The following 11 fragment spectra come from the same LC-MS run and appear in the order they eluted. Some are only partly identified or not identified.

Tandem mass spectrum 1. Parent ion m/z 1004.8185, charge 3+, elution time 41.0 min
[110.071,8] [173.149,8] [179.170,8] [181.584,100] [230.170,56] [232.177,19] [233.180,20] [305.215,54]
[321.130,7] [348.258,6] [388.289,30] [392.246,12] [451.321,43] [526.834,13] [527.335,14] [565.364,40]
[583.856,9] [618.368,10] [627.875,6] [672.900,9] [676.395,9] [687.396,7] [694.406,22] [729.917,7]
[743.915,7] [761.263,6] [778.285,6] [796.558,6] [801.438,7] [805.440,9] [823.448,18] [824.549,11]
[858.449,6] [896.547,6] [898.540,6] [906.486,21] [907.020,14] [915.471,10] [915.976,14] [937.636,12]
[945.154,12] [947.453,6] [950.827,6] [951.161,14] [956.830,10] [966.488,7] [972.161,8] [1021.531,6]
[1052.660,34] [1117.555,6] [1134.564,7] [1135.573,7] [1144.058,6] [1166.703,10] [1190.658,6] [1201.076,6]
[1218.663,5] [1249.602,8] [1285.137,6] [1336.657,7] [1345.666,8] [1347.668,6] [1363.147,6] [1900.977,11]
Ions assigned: 451.32 y1 +K[+304.2071], 565.36 y2 +N, 694.41 y3 +E, 823.45 y4 +E, 392.25 b1 +[+304.2071]-S, 824.55 b2 +K[+304.2071], 937.64 b3 +L, 1052.66 b4 +D, 526.83 b4^2+, 1166.70 b5 +N, 583.86 b5^2+, 676.40 y3-H2O, 805.44 y4-H2O, 906.49 y5-CH4SO, 1134.56 y7-CH4SO, 1249.60 y8-CH4SO, 618.37 b6-H3PO4^2+, 743.92 b8-H3PO4^2+, 858.45 b10-H3PO4^2+, 915.47 b11-H3PO4^2+, 796.56 a2, 110.07 Imm-H, 305.22 tag ion, 527.34 b4^2+ M+1, 915.98 b11-H3PO4^2+ M+1, 1135.57 y7-CH4SO M+1
Putative IDs: {"[+304.2071]-SK[+304.2071]LDNS[+79.9663]HNNDNNM[+15.9949]EENK[+304.2071] picked at isotope +1": "95%"}

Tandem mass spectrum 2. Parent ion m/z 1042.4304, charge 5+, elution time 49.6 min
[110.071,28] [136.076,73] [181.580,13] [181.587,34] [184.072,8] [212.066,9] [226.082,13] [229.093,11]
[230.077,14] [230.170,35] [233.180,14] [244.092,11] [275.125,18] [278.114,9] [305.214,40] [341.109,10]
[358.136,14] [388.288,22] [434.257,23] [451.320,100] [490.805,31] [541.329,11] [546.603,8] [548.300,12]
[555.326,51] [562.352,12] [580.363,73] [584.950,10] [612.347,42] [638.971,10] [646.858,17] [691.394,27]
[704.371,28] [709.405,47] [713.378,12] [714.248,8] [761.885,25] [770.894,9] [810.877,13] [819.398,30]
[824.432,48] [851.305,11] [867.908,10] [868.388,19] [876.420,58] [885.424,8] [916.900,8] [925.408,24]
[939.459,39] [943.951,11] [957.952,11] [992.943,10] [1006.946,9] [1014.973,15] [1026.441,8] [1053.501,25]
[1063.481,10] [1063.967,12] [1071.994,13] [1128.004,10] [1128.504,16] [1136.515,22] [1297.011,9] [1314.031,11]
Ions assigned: 451.32 y1 +K[+304.2071], 580.36 y2 +E, 709.41 y3 +E, 824.43 y4 +D, 939.46 y5 +D, 1053.50 y6 +N, 434.26 b1 +[+304.2071]-E, 548.30 b2 +N, 490.81 b3^2+ +K[+304.2071], 555.33 b4^2+ +E, 612.35 b5^2+ +N, 810.88 b8^2+ +S[+79.9663]DD, 868.39 b9^2+ +D, 925.41 b10^2+ +N, 1006.95 b11^2+ +Y, 1063.97 b12^2+ +N, 562.35 y2-H2O, 691.39 y3-H2O, 1314.03 y19-H3PO4^2+, 646.86 b6-H3PO4^2+, 704.37 b7-H3PO4^2+, 761.89 b8-H3PO4^2+, 819.40 b9-H3PO4^2+, 876.42 b10-H3PO4^2+, 916.90 b10-NH3^2+, 957.95 b11-H3PO4^2+, 1014.97 b12-H3PO4^2+, 1071.99 b13-H3PO4^2+, 1136.52 b14-H3PO4^2+, 226.08 EN-H2O internal, 229.09 NN internal, 230.08 DN internal, 244.09 EN internal, 275.13 HH internal, 278.11 NY internal, 358.14 NNE internal, 110.07 Imm-H, 136.08 Imm-Y, 305.21 tag ion
Putative IDs: {"[+304.2071]-ENK[+304.2071]ENS[+79.9663]DDDNYNNEIYS[+79.9663]DNDHHHNDDNQNDDEEK[+304.2071] picked at isotope +1": "95%"}

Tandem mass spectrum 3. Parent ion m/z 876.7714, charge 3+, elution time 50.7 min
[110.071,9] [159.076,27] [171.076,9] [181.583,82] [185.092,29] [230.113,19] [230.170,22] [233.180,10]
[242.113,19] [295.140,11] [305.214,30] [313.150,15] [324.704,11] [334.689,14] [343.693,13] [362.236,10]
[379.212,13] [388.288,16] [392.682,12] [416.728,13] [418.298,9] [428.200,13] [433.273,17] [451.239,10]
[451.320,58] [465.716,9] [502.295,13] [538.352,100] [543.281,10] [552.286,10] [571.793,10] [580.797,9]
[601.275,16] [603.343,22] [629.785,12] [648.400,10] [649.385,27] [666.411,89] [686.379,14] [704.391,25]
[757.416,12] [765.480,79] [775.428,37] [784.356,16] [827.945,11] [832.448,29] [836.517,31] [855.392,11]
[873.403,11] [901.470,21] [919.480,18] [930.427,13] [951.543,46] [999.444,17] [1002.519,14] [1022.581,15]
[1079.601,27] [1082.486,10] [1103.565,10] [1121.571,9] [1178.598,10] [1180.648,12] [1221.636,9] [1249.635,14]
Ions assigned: 451.32 y1 +K[+304.2071], 538.35 y2 +S, 666.41 y3 +Q, 765.48 y4 +V, 836.52 y5 +A, 951.54 y6 +N[+0.9840], 1022.58 y7 +A, 1079.60 y8 +G, 1180.65 y9 +T, 362.24 b1 +[+304.2071]-G, 433.27 b2 +A, 873.40 b6, 930.43 b7 +G, 648.40 y3-H2O, 649.39 y3-NH3, 324.70 y3-H2O^2+, 502.30 b3-H3PO4, 603.34 b4-H3PO4, 704.39 b5-H3PO4, 784.36 b5-H2O, 775.43 b6-H3PO4, 855.39 b6-H2O, 832.45 b7-H3PO4, 919.48 b8-H3PO4, 999.44 b8-H2O, 1121.57 b10-H3PO4, 1178.60 b11-H3PO4, 1249.64 b12-H3PO4, 159.08 TG internal, 230.11 TAG internal, 305.21 tag ion
Putative IDs: {"[+304.2071]-GAS[+79.9663]TTAGSTTGATTGAN[+0.9840]AVQSK[+304.2071]": "90%"}

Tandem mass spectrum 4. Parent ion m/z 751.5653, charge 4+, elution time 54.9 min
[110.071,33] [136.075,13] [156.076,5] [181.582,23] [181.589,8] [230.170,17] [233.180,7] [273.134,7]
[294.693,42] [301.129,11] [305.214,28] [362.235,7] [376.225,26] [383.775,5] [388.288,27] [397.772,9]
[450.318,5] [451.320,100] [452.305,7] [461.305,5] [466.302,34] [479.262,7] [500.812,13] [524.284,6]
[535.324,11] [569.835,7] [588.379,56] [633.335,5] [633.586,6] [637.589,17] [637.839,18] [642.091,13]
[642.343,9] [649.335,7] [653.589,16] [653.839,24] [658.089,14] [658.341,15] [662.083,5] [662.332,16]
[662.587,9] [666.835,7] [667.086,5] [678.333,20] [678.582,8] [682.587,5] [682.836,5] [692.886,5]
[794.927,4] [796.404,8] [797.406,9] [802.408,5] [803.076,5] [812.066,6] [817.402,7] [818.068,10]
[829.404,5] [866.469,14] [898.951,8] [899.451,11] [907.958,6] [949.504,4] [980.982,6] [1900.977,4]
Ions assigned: 451.32 y1 +K[+304.2071], 588.38 y2 +H, 294.69 y2^2+, 376.23 y3^2+ +Y, 866.47 y4 +D, 362.24 b1 +[+304.2071]-G, 397.77 b2^2+ +K[+304.2071], 466.30 b3^2+ +H, 949.50 y5-CH4SO, 500.81 b4-H3PO4^2+, 273.13 YH-CO internal, 301.13 YH internal, 110.07 Imm-H, 136.08 Imm-Y, 305.21 tag ion
Putative IDs: {"[+304.2071]-GK[+304.2071]HS[+79.9663]S[+79.9663]S[+79.9663]NNS[+79.9663]YM[+15.9949]DYHK[+304.2071]": "40%", "[+304.2071]-GK[+304.2071]HS[+79.9663]SS[+79.9663]NNS[+79.9663]Y[+79.9663]M[+15.9949]DYHK[+304.2071]": "20%", "[+304.2071]-GK[+304.2071]HS[+79.9663]S[+79.9663]S[+79.9663]NNSY[+79.9663]M[+15.9949]DYHK[+304.2071]": "15%", "[+304.2071]-GK[+304.2071]HS[+79.9663]S[+79.9663]SNNS[+79.9663]Y[+79.9663]M[+15.9949]DYHK[+304.2071]": "15%"}
Positional isomers that this scan does not fully resolve.

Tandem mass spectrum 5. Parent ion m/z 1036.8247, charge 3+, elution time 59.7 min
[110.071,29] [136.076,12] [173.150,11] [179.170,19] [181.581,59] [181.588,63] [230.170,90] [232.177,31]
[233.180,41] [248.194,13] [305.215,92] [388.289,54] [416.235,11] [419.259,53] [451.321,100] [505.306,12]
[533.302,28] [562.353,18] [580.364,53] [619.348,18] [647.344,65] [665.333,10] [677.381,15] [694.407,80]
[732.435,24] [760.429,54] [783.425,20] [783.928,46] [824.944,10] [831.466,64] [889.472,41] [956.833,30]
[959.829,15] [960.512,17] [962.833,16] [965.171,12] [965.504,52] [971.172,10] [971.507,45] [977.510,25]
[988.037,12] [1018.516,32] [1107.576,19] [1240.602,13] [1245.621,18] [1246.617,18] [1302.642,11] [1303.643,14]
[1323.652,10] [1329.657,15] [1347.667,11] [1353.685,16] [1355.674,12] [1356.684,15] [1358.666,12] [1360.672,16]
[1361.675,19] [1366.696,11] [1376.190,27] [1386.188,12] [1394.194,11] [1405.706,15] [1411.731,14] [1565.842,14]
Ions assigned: 451.32 y1 +K[+304.2071], 580.36 y2 +E, 694.41 y3 +N, 831.47 y4 +H, 416.24 y4^2+, 960.51 y5 +E, 1107.58 y6 +F, 419.26 b1 +[+304.2071]-N, 533.30 b2 +N, 647.34 b3 +N, 760.43 b4 +I, 889.47 b5 +E, 1018.52 b6 +E, 1565.84 b8 +K[+304.2071]D, 783.43 b8^2+, 562.35 y2-H2O, 677.38 y3-NH3, 824.94 b9-H3PO4^2+, 505.31 a2, 619.35 a3, 732.44 a4, 110.07 Imm-H, 305.22 tag ion, 783.93 b8^2+ M+1
Putative IDs: {"[+304.2071]-NNNIEEK[+304.2071]DT[+79.9663]SS[+79.9663]FEHNEK[+304.2071] picked at isotope +1": "65%", "[+304.2071]-NNNIEEK[+304.2071]DT[+79.9663]S[+79.9663]SFEHNEK[+304.2071] picked at isotope +1": "15%", "[+304.2071]-NNNIEEK[+304.2071]DTS[+79.9663]S[+79.9663]FEHNEK[+304.2071] picked at isotope +1": "15%"}
Positional isomers that this scan does not fully resolve.

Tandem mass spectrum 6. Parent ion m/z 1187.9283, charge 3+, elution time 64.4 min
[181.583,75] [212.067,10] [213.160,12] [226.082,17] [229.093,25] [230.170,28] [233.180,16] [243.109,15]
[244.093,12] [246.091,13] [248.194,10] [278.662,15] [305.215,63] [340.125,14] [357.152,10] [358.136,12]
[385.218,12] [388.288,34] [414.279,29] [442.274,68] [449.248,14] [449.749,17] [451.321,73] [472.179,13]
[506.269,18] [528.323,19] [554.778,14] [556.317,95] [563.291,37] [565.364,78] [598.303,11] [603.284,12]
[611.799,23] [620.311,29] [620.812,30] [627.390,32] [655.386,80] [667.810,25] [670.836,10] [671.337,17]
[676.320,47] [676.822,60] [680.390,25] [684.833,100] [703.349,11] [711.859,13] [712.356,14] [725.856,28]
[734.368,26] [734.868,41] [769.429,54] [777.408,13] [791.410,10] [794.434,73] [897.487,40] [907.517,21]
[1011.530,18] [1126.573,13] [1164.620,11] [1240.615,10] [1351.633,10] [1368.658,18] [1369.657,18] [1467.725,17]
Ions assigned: 451.32 y1 +K[+304.2071], 565.36 y2 +N, 680.39 y3 +D, 794.43 y4 +N, 907.52 y5 +I, 1164.62 y7 +EQ, 442.27 b1 +[+304.2071]-H, 556.32 b2 +N, 278.66 b2^2+, 655.39 b3 +V, 769.43 b4 +N, 385.22 b4^2+, 897.49 b5 +Q, 449.25 b5^2+, 1011.53 b6 +N, 506.27 b6^2+, 563.29 b7^2+ +N, 620.31 b8^2+ +N, 1368.66 b9 +E, 684.83 b9^2+, 1467.73 b10 +V, 734.37 b10^2+, 777.41 y4-NH3, 554.78 b7-NH3^2+, 611.80 b8-NH3^2+, 1351.63 b9-NH3, 676.32 b9-NH3^2+, 725.86 b10-NH3^2+, 414.28 a1, 528.32 a2, 627.39 a3, 213.16 VI internal, 226.08 NE-H2O internal, 229.09 NN internal, 243.11 NQ internal, 244.09 NE internal, 246.09 MN internal, 340.13 NNE-H2O internal, 357.15 NQN internal, 358.14 NNE internal, 472.18 NNNE internal, 305.22 tag ion, 449.75 b5^2+ M+1, 620.81 b8^2+ M+1, 676.82 b9-NH3^2+ M+1, 734.87 b10^2+ M+1, 1369.66 b9 M+1
Putative IDs: {"[+304.2071]-HNVNQNNNEVIVMNNQTEEQINDNK[+304.2071] picked at isotope +1": "90%"}

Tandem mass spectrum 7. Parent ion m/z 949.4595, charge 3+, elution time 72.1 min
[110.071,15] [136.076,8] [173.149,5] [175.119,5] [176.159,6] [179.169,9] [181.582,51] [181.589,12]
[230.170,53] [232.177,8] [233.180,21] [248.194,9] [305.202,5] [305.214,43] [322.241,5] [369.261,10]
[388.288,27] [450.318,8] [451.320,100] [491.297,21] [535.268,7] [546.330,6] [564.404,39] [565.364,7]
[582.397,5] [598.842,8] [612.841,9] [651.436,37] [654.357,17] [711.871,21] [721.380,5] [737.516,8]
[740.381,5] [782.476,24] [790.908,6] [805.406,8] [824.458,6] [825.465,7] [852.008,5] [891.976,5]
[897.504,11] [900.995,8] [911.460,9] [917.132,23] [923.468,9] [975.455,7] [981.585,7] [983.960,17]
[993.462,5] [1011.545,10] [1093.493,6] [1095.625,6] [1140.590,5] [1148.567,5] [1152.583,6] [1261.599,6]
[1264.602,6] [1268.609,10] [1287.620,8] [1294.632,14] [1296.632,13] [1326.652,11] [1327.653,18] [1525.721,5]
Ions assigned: 451.32 y1 +K[+304.2071], 564.40 y2 +L, 651.44 y3 +S, 782.48 y4 +M, 897.50 y5 +D, 1011.55 y6 +N, 1140.59 y7 +E, 1326.65 y9 +GE, 737.52 b1 +[+304.2071]-K[+304.2071], 369.26 b1^2+, 981.59 b3 +ED, 491.30 b3^2+, 1095.63 b4 +N, 612.84 b5^2+ +E, 654.36 b6-H3PO4^2+, 711.87 b7-H3PO4^2+, 740.38 b8-H3PO4^2+, 983.96 b12-H3PO4^2+, 305.21 tag ion
Putative IDs: {"[+304.2071]-K[+304.2071]EDNET[+79.9663]N[+0.9840]GEENDMSLK[+304.2071]": "90%"}

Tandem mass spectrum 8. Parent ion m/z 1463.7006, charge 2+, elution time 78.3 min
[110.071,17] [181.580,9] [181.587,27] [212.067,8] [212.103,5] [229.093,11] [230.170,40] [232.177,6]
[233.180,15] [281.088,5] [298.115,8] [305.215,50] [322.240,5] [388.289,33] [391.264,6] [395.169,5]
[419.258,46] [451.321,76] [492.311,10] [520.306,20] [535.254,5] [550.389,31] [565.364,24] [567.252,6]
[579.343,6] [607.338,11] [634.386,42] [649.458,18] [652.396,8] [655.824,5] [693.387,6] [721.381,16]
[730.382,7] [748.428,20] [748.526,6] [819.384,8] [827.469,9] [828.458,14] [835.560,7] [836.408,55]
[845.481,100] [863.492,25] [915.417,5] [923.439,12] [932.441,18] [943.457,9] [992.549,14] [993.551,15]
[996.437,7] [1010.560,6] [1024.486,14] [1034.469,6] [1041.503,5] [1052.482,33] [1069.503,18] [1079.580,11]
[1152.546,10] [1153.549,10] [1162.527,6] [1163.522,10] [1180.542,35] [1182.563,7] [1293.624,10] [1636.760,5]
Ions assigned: 451.32 y1 +K[+304.2071], 565.36 y2 +N, 943.46 y5 +PNS[+79.9663], 419.26 b1 +[+304.2071]-N, 520.31 b2 +T, 607.34 b3 +S, 721.38 b4 +N, 836.41 b5 +D, 923.44 b6 +S, 1052.48 b7 +E, 1180.54 b8 +Q, 1293.62 b9 +I, 634.39 y3-H3PO4, 748.43 y4-H3PO4, 845.48 y5-H3PO4, 992.55 y6-H3PO4, 1079.58 y7-H3PO4, 819.38 b5-NH3, 1034.47 b7-H2O, 1162.53 b8-H2O, 1163.52 b8-NH3, 391.26 a1, 492.31 a2, 579.34 a3, 693.39 a4, 1024.49 a7, 1152.55 a8, 212.10 PN internal, 229.09 NN internal, 305.22 tag ion, 993.55 y6-H3PO4 M+1, 1153.55 a8 M+1
Putative IDs: {"[+304.2071]-NTSNDSEQINNNLSFPNS[+79.9663]NK[+304.2071] picked at isotope +1": "95%"}

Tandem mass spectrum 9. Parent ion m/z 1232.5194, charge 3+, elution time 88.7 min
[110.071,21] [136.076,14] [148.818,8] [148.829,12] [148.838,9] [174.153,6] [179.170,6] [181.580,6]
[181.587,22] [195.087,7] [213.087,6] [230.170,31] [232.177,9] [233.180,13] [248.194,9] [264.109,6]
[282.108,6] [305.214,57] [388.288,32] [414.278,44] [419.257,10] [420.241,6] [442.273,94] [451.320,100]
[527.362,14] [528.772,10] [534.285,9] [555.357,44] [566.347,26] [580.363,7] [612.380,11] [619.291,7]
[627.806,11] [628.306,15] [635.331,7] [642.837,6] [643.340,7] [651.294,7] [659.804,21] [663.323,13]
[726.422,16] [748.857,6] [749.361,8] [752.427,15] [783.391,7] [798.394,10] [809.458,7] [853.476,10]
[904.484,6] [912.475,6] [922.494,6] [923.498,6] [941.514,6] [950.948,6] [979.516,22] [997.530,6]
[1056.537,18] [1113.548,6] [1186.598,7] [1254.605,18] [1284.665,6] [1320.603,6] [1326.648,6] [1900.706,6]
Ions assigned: 451.32 y1 +K[+304.2071], 566.35 y2 +D, 752.43 y3 +W, 853.48 y4 +T, 651.29 y8^2+, 442.27 b1 +[+304.2071]-H, 555.36 b2 +I, 612.38 b3 +G, 726.42 b4 +N, 941.51 b6 +TN, 1056.54 b7 +D, 528.77 b7^2+, 659.80 b9^2+ +M[+15.9949]D, 922.49 y5-H3PO4, 979.52 y6-H3PO4, 809.46 b5-H2O, 923.50 b6-H2O, 1254.61 b9-CH4SO, 414.28 a1, 527.36 a2, 195.09 HG internal, 110.07 Imm-H, 136.08 Imm-Y, 305.21 tag ion
Putative IDs: {"[+304.2071]-HIGNTNDM[+15.9949]DAIY[+79.9663]NGPS[+79.9663]DVSHGS[+79.9663]TWDK[+304.2071]": "40%", "[+304.2071]-HIGNTNDM[+15.9949]DAIYNGPS[+79.9663]DVS[+79.9663]HGS[+79.9663]TWDK[+304.2071]": "25%", "[+304.2071]-HIGNTNDM[+15.9949]DAIY[+79.9663]NGPSDVS[+79.9663]HGS[+79.9663]TWDK[+304.2071]": "15%", "[+304.2071]-HIGNTNDM[+15.9949]DAIY[+79.9663]NGPS[+79.9663]DVS[+79.9663]HGSTWDK[+304.2071]": "15%"}
Positional isomers that this scan does not fully resolve.

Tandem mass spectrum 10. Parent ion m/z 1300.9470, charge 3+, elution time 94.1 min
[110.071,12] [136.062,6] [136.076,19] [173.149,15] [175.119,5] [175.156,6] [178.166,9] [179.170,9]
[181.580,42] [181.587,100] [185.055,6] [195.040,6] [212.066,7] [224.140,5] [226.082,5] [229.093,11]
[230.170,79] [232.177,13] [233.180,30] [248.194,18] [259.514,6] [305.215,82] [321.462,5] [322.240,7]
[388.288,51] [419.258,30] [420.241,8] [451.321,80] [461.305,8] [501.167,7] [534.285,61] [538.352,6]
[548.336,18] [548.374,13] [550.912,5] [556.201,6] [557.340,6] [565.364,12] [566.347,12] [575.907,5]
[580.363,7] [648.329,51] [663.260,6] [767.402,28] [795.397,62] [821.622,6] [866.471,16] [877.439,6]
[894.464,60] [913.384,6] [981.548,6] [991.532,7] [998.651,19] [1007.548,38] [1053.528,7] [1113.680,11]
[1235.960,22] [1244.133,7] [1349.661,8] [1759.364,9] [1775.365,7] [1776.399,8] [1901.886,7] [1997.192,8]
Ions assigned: 451.32 y1 +K[+304.2071], 566.35 y2 +D, 998.65 y3 +K[+304.2071], 1113.68 y4 +D, 557.34 y4^2+, 419.26 b1 +[+304.2071]-N, 534.29 b2 +D, 648.33 b3 +N, 795.40 b4 +F, 894.46 b5 +V, 1007.55 b6 +L, 548.34 y2-H2O, 877.44 b5-NH3, 767.40 a4, 866.47 a5, 556.20 PDNND internal, 136.08 Imm-Y, 305.22 tag ion
Putative IDs: {"[+304.2071]-NDNFVLPDNNDEVRS[+79.9663]DYS[+79.9663]IDDK[+304.2071]DK[+304.2071] picked at isotope +1": "35%", "[+304.2071]-NDNFVLPDNNDEVRS[+79.9663]DY[+79.9663]SIDDK[+304.2071]DK[+304.2071] picked at isotope +1": "30%", "[+304.2071]-NDNFVLPDNNDEVRSDY[+79.9663]S[+79.9663]IDDK[+304.2071]DK[+304.2071] picked at isotope +1": "20%"}
Positional isomers that this scan does not fully resolve.

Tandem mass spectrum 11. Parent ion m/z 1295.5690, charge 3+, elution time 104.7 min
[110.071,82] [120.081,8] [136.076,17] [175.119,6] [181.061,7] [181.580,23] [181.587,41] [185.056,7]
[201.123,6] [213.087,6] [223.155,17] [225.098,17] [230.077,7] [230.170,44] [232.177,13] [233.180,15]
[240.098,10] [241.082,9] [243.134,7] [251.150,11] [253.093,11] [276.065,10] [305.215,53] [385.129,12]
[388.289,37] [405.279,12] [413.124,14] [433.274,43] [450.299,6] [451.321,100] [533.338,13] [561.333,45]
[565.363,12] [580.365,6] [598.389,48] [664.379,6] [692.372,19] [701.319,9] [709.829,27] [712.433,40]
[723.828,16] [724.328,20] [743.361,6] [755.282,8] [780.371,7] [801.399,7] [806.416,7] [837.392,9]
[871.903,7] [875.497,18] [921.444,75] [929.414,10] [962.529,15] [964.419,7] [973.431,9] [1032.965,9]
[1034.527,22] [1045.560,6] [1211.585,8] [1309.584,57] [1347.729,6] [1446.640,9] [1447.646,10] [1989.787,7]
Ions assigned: 451.32 y1 +K[+304.2071], 598.39 y2 +F, 712.43 y3 +N, 875.50 y4 +Y, 962.53 y5 +S, 433.27 b1 +[+304.2071]-Q, 561.33 b2 +Q, 692.37 b3 +M, 806.42 b4 +N, 921.44 b5 +D, 1034.53 b6 +I, 1309.58 b8 +C[+57.0215]D, 1446.64 b9 +H, 723.83 b9^2+, 780.37 b10^2+ +I, 837.39 b11^2+ +N, 1045.56 y6-CH4SO, 871.90 b12-H3PO4^2+, 929.41 b13-H3PO4^2+, 405.28 a1, 533.34 a2, 664.38 a3, 223.16 HI-CO internal, 225.10 DH-CO internal, 230.08 ND internal, 243.13 IE internal, 251.15 HI internal, 253.09 DH internal, 276.07 C[+57.0215]D internal, 413.12 C[+57.0215]DH internal, 110.07 Imm-H, 120.08 Imm-F, 136.08 Imm-Y, 305.22 tag ion, 724.33 b9^2+ M+1, 1447.65 b9 M+1
Putative IDs: {"[+304.2071]-QQMNDIC[+57.0215]DHINS[+79.9663]DSFIEDNNM[+15.9949]SYNFK[+304.2071] picked at isotope +1": "85%", "[+304.2071]-QQMNDIC[+57.0215]DHINSDS[+79.9663]FIEDNNM[+15.9949]SYNFK[+304.2071] picked at isotope +1": "5%"}
Positional isomers that this scan does not fully resolve.

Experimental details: Species sampled: Plasmodium falciparum 3D7. Saponin-lysed schizonts, urea extraction, LysC/trypsin digestion, TMTpro 18-plex labelling, SMOAC (TiO2 and Fe-NTA) phosphopeptide enrichment, high-pH reversed-phase fractionation; nanoLC on 50 cm EASY-Spray column, Orbitrap DDA with HCD MS2 and SPS MS3. Recorded for this sample: strain: 3D7; material: schizonts; treatment: compound 2 for 2 h then washout for 15 min; extract: phosphopeptides (SMOAC TiO2 and Fe-NTA), high pH reversed-phase fraction; tmt mix: PKG-GFP control, pkg T695A and pkg T695E lines (rapamycin treated), 3 biological x 2 technical replicates; fraction: 4. Protein digestion was performed with trypsin. Spectra were recorded on Orbitrap Eclipse using HCD fragmentation.